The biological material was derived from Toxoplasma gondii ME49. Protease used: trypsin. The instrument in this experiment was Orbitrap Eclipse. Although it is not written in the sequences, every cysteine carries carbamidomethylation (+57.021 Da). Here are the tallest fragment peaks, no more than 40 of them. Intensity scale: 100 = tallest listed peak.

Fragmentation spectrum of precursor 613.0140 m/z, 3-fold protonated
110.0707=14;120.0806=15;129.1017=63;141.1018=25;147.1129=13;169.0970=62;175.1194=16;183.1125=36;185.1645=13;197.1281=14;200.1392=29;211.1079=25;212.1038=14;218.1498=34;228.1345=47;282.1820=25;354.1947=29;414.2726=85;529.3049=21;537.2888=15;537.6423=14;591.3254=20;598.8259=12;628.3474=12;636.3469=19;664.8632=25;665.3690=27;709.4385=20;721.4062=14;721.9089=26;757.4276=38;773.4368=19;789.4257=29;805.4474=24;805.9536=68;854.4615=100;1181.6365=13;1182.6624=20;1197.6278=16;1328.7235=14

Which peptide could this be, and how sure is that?
#1 LNPAIFGAAKPIDDPVAK (confident)

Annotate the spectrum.
imm(F)	120.0806
y1-H2O	129.1017
int PA-CO	141.1018
y1	147.1129
int PA	169.0970
int PV	197.1281
a2	200.1392
b2-NH3	211.1079
int NP	212.1038
y2	218.1498
b2	228.1345
int PAI	282.1820
y4	414.2726
y12^2	591.3254
y13^2	664.8632
y13^2 isotope	665.3690
y14^2	721.4062
y16^2	805.4474
y8	854.4615
y13	1328.7235

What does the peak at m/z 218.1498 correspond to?
What appears at m/z 218.1498 is y2, namely the last 2 residues (AK), charge 1+.

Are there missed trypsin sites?
No missed sites.

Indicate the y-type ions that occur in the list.
y1, y2, y4, y8, y12, y13, y14 and y16.